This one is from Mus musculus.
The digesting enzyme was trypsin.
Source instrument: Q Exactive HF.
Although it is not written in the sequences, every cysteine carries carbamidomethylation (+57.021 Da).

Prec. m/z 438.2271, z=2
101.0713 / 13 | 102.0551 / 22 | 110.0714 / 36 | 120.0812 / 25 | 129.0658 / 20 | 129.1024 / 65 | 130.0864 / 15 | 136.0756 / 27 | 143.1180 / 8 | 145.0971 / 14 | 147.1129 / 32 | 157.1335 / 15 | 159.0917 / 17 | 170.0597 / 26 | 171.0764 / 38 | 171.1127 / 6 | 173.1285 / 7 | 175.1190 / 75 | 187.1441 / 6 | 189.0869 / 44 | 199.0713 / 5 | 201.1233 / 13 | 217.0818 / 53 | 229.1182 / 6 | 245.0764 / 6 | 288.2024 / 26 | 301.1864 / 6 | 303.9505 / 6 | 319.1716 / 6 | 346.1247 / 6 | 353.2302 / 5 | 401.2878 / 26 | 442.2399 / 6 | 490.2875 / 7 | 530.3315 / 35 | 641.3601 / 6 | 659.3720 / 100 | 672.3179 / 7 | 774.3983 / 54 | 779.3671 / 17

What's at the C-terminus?
R, that is, arginine.

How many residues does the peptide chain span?
Number of residues: 7.

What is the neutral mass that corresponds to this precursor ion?
874.440 Da, which is the difference m/z − 1.00728 multiplied by 2.

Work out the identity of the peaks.
102.0551 -> immonium E, 175.1190 -> y1, 189.0869 -> a2, 199.0713 -> b2-H2O, 217.0818 -> b2, 245.0764 -> DE internal, 288.2024 -> y2, 346.1247 -> b3, 401.2878 -> y3, 530.3315 -> y4, 641.3601 -> y5-H2O, 659.3720 -> y5, 774.3983 -> y6

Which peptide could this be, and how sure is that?
TDEELLR
Probability: 0.99
Lower-ranked matches: nothing close

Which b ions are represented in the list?
b2 and b3.

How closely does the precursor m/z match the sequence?
Calculated m/z 438.2271 implies an error of 0.0 ppm.

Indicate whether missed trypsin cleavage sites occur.
It has none.

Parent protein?
Pseudouridylate synthase RPUSD2 (Rpusd2, Q149F1), residues 420 to 426.